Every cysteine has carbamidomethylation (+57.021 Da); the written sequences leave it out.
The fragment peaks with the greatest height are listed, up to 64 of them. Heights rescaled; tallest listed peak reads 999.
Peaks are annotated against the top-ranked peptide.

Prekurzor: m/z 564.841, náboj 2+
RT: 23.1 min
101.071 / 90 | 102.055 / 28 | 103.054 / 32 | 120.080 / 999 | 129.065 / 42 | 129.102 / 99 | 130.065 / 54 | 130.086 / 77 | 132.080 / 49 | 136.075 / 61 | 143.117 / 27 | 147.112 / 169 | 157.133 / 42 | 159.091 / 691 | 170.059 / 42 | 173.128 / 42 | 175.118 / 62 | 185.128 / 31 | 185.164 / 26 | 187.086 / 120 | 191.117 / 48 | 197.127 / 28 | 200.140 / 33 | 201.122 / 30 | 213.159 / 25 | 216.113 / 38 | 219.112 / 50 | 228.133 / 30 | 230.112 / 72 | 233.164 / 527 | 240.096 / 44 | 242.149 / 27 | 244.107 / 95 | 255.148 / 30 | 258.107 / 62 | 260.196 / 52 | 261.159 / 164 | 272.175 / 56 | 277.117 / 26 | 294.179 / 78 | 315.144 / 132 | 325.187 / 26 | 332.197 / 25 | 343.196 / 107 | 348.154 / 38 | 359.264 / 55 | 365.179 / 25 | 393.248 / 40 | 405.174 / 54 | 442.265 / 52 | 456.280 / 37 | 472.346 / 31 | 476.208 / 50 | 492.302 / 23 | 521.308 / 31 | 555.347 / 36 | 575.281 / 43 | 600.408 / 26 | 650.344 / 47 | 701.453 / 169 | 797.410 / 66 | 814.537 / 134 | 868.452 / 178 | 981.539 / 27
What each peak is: 147.11: y1+ +K | 260.20: y2+ +I | 359.26: y3+ +V | 472.35: y4+ +L | 600.41: y5+ +Q | 701.45: y6+ +T | 814.54: y7+ +L | 129.07: b2+ +AG | 315.14: b3+ +W | 129.10: y1-H2O+ | 130.09: y1-NH3+ | 492.30: y8-NH3++ | 101.07: a2+ | 325.19: int(LTQ-H2O) | 343.20: int(LTQ) | 442.27: int(TQLV) | 456.28: int(LTQL) | 159.09: Imm-W
Best candidate: AGWLTQLVIK - 99%
PTMs: none
Formula: C54H89N13O13
Monoisotopic mass: 1127.6703 Da
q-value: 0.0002
Precursor neutral mass: 1127.667 Da
Order not shown by the fragments: A1-G2

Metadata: The peptides come from proteins digested with trypsin. MS2 spectra: HCD, acquired on Q Exactive HF.